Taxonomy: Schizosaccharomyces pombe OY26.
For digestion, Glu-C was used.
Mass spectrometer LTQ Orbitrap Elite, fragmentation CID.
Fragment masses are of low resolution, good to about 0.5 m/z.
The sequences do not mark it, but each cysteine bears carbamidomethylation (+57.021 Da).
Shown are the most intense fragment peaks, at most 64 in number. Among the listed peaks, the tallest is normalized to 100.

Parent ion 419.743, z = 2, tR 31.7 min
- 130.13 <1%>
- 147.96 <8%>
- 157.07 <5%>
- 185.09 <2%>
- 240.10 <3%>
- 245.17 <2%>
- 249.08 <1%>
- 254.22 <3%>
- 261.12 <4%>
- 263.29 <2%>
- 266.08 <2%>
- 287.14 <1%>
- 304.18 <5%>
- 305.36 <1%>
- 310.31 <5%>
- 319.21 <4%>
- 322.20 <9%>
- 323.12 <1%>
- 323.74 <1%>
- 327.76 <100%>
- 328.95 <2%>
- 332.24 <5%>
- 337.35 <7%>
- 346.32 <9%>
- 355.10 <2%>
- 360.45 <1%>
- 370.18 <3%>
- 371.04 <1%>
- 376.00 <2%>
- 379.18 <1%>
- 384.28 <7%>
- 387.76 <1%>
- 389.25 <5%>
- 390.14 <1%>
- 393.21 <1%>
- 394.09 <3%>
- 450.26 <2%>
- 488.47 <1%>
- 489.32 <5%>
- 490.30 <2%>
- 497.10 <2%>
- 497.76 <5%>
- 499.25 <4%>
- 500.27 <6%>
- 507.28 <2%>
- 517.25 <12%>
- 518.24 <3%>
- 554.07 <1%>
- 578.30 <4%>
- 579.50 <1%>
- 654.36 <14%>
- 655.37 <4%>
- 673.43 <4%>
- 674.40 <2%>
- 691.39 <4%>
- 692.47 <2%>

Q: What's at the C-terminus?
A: Glutamate (E)

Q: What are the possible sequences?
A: {"ALHQKLE": 0.95}

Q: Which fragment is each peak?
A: {"y1": 147.96, "a2": 157.07, "b2": 185.09, "y2": 261.12, "b3-H2O": 304.18, "b3": 322.20, "y5 2+": 327.76, "b6 2+": 346.32, "y6 2+": 384.28, "y3": 389.25, "y3 13C": 390.14, "b4": 450.26, "y4-H2O": 499.25, "y4-NH3": 500.27, "y4": 517.25, "y4 13C": 518.24, "b5": 578.30, "b5 13C": 579.50, "y5": 654.36, "y5 13C": 655.37, "b6-H2O": 673.43, "b6": 691.39, "b6 13C": 692.47}

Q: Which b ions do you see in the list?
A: b2, b3, b4, b5 and b6.

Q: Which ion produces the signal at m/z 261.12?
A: The m/z 261.12 peak is y2, meaning the last 2 residues (LE), charge 1+.

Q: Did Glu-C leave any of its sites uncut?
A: None were missed.